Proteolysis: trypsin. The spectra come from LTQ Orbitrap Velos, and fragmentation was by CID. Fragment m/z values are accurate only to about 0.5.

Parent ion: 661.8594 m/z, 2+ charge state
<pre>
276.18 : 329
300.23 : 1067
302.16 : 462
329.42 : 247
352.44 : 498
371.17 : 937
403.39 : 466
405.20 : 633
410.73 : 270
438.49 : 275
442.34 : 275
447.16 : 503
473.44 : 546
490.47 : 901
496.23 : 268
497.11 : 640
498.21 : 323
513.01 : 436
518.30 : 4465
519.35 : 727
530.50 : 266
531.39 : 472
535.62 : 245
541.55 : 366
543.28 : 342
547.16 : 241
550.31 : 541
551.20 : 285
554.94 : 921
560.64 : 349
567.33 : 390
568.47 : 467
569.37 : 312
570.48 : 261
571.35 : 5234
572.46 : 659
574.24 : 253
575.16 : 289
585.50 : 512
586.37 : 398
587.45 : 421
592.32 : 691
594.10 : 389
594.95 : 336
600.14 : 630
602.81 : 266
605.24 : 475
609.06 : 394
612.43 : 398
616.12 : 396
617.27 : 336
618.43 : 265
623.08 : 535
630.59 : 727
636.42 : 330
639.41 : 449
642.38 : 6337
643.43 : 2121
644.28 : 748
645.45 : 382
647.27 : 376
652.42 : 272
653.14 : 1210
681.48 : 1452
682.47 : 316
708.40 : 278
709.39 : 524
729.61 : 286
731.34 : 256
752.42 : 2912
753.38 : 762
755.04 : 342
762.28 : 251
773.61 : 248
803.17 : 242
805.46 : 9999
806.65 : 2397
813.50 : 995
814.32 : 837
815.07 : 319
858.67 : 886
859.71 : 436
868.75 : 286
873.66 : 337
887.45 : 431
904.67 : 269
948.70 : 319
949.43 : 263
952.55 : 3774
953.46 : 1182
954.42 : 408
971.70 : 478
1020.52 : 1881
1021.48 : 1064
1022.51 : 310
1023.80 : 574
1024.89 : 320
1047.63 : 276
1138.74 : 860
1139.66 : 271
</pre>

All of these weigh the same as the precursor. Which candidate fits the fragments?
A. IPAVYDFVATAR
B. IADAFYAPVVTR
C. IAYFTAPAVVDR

IADAFYAPVVTR, labeled B. Ion types: b and y; matched: 2 for A, 17 for B and 3 for C.

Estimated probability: 99%
Annotated peaks:
m/z 276.18: y(2)
m/z 300.23: b(3)
m/z 371.17: b(4)
m/z 518.30: b(5)
m/z 519.35: b(5) isotope
m/z 571.35: y(5)
m/z 572.46: y(5) isotope
m/z 642.38: y(6)
m/z 643.43: y(6) isotope
m/z 653.14: precursor-H2O^2+
m/z 681.48: b(6)
m/z 682.47: b(6) isotope
m/z 752.42: b(7)
m/z 753.38: b(7) isotope
m/z 805.46: y(7)
m/z 806.65: y(7) isotope
m/z 952.55: y(8)
m/z 953.46: y(8) isotope
m/z 1047.63: b(10)
m/z 1138.74: y(10)
m/z 1139.66: y(10) isotope